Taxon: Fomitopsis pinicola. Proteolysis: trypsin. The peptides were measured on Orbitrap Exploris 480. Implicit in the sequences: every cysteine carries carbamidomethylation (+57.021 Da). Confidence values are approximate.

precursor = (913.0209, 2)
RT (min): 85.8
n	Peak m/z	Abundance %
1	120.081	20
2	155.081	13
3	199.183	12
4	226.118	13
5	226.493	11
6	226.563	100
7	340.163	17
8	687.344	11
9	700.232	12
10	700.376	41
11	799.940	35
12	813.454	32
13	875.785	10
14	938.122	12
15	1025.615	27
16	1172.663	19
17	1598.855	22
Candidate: IIPGANSFLVLPNNISR (90%)
Formula: C83H137N23O23; Calculated monoisotopic mass: 1824.0258 Da; Precursor error: +0.8 ppm
What each peak is: 120.081 (immonium F); 155.081 (int(PG)); 199.183 (a2); 226.118 (int(PGA)); 340.163 (int(PGAN)); 700.376 (y6); 799.940 (y15^2); 813.454 (y7); 1025.615 (y9); 1172.663 (y10); 1598.855 (y15)